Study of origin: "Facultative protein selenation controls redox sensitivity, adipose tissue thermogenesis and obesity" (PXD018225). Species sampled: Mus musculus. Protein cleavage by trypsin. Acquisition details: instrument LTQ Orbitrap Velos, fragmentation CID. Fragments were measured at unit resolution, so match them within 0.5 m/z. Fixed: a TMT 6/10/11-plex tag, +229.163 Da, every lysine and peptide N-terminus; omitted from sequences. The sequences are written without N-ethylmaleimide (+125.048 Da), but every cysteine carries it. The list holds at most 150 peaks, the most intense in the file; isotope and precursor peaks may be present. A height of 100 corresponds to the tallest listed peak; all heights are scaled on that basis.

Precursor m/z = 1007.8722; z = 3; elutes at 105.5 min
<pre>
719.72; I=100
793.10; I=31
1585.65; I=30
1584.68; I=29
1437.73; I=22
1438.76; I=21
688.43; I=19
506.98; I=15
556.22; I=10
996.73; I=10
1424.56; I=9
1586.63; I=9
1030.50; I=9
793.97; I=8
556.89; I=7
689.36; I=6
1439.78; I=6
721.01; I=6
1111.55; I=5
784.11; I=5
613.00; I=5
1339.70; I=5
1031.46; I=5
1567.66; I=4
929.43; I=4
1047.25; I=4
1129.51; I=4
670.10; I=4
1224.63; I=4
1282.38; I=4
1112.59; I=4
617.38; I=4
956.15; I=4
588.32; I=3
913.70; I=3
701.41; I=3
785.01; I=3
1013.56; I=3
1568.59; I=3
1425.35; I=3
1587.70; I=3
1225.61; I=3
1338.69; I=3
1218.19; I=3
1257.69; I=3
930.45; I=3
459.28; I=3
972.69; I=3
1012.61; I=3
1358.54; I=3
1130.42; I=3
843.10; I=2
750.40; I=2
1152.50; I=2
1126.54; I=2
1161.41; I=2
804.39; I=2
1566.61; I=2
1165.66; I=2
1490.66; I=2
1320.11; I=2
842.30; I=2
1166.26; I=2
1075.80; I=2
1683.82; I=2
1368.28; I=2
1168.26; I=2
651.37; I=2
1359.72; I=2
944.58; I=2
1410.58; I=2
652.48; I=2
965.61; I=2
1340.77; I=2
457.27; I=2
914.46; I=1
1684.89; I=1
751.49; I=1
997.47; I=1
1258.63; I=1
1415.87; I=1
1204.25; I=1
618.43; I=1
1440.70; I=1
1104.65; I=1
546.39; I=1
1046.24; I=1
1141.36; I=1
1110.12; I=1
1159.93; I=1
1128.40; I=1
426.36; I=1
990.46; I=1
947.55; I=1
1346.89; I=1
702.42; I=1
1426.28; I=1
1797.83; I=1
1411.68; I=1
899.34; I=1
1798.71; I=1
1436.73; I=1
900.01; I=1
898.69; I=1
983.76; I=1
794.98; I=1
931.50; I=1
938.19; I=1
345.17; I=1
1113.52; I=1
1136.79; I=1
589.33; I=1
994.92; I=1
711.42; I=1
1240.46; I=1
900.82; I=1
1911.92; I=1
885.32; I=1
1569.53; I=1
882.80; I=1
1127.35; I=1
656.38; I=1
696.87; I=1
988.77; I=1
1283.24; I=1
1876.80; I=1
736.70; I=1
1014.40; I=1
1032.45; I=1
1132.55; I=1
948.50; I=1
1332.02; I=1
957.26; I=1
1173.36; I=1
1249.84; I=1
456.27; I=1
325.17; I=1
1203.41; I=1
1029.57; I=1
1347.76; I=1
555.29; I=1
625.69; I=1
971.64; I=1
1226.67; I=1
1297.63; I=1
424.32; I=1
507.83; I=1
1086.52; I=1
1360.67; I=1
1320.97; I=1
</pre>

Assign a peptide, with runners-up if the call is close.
{"STQAAPQVVLNVPETQVTCLENGLR": "99%"}

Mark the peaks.
y4 = 459.28, y5 = 588.32, y6 = 701.41, y7 = 929.43, y8 = 1030.50, y9 = 1129.51, y10 = 1257.69, y11 = 1358.54, y13 = 1584.68, y13++ = 793.10, y16++ = 956.15, b4 = 617.38, b5 = 688.43, b8 = 1012.61, b10 = 1224.63, b11 = 1338.69, b12 = 1437.73, b12++ = 719.72, b17++ = 996.73, b18++ = 1047.25, b24++ = 1424.56, y13-NH3 = 1567.66, b9++ or y9-H2O++ = 556.22, y5 iso1 = 589.33, b4 iso1 = 618.43, b5 iso1 = 689.36, y6 iso1 = 702.42, y7 iso1 = 930.45, y8 iso1 = 1031.46, y9 iso1 = 1130.42, b10 iso1 = 1225.61, y10 iso1 = 1258.63, y11 iso1 = 1359.72, b12 iso1 = 1438.76, y13-NH3 iso1 = 1568.59, y13 iso1 = 1585.65

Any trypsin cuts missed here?
The peptide contains none.

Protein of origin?
Mitochondrial-processing peptidase subunit beta (Pmpcb, Q9CXT8), residues 44 to 68.